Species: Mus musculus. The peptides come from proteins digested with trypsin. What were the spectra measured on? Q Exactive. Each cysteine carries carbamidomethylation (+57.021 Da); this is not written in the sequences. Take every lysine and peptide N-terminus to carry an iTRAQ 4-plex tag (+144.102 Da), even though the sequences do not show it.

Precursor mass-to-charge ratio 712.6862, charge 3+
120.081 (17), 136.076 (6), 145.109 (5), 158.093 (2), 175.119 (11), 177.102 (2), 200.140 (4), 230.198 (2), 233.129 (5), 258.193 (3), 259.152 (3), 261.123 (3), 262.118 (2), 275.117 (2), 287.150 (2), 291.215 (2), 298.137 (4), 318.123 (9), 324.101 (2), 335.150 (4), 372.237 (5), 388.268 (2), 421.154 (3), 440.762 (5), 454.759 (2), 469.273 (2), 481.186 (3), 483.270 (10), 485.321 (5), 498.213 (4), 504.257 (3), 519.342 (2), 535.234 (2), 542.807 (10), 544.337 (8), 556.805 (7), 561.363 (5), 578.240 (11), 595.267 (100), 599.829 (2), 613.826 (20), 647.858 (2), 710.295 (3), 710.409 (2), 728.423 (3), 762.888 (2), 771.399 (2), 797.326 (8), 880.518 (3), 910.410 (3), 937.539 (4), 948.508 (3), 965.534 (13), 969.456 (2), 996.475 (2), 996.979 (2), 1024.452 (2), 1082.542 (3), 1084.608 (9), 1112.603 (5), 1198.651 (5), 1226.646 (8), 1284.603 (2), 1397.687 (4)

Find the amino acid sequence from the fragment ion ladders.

The precursor appears at m/z 712.6862 with charge 3+; its neutral mass is 2135.037 Da.

y series (read from the C-terminus; start 19.018, water plus a proton):
y1 175.119: +156.101 = R
y2 335.150: +160.031 = C(+57.02)
y3 498.213: +163.063 = Y
y4 595.267: +97.054 = P
y5 710.295: +115.028 = D
y6 797.326: +87.031 = S
y7 910.410: +113.084 = L/I
y8 1024.452: +114.042 = N
From: last y ion; to: whole peptide (MH+); difference: 1111.59 = a stretch that the mass alone does not identify

Reading from the N-terminal end, the b series starts at a proton (1.007):
b1 258.193: +257.186 = L/I with the terminal +144.10
b3 561.363: +303.170 = a gap, perhaps F + R
b? 965.534: +404.171 = a stretch that the mass alone does not identify
b? 1112.603: +147.069 = F
b? 1226.646: +114.043 = N

Combined: L{303.170}{404.171}FNLSDPYCR. These steps give only the mass of each gap. Any L could be I.

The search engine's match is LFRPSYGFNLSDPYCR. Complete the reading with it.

Gap 303.170 -> FR (303.170)
Gap 404.171 -> PSYG (404.170)
The peptide's calculated mass is 2135.038 Da.

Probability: 0.99
Annotation:
y4: 595.267
b9(2+): 613.826
F immonium: 120.081
b7: 965.534
y1: 175.119
y4-NH3: 578.240
b7(2+): 483.270
y2-NH3: 318.123
a8: 1084.608
y6: 797.326
b3-NH3: 544.337
b9: 1226.646
b8(2+): 556.805
Y immonium: 136.076
internal PY-CO: 233.129
cleaved tag: 145.109
b8: 1112.603
a9: 1198.651
b3: 561.363
y3: 498.213
a7: 937.539
y2: 335.150
y4(2+): 298.137
internal RPSY: 504.257
y7: 910.410
internal PYC: 421.154
y3-NH3: 481.186
internal PY: 261.123
y5: 710.295
b1: 258.193
b7-NH3: 948.508
b5-NH3: 728.423
y8: 1024.452
y1-NH3: 158.093
b12-NH3(2+): 762.888
b6(2+): 454.759
internal YC: 324.101
b12(2+): 771.399
internal FN: 262.118
a1: 230.198